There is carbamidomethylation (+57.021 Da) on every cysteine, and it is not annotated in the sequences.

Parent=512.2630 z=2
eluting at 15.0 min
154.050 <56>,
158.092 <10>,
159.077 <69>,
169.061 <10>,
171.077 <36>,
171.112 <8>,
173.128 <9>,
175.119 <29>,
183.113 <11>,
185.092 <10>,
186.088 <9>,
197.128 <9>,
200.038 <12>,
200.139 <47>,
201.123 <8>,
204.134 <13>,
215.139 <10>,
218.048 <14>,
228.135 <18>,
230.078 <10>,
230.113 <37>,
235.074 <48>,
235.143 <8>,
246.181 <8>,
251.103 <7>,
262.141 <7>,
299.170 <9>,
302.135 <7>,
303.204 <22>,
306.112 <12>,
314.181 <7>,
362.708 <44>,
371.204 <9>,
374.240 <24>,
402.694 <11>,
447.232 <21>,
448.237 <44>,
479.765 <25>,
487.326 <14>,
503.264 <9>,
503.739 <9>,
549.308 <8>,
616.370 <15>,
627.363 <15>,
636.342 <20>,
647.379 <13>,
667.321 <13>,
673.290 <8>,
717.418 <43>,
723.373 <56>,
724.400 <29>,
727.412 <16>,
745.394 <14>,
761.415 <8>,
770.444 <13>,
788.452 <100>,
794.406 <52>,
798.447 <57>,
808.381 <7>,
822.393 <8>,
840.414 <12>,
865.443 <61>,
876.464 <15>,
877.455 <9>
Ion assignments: 549.308 y5+ | 636.342 y6+ +S | 723.373 y7+ +S | 794.406 y8+ +A | 865.443 y9+ +A | 159.077 b2+ +SA | 230.113 b3+ +A | 503.264 prec-H2O++ | 306.112 int(SSM)
Peptide matches:
* SAAASSMSALK (0.99)
Modified residues: none
Formula: C41H74N12O16S
Calculated monoisotopic mass: 1022.5066 Da
Precursor error: +4.7 ppm
Matched intensity: 24%
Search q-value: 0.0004

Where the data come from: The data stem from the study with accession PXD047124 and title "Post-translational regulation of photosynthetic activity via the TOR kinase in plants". Sampled organism(s): Nicotiana benthamiana. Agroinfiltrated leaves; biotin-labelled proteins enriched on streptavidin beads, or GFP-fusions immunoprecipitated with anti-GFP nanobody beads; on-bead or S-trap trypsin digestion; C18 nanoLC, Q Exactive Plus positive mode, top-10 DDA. Conditions of this sample: material: leaf; treatment: biotin labelling; time: 2 h; extract: streptavidin enrichment of biotinylated proteins. Proteins were cut into peptides with trypsin. Ion dissociation was performed by HCD.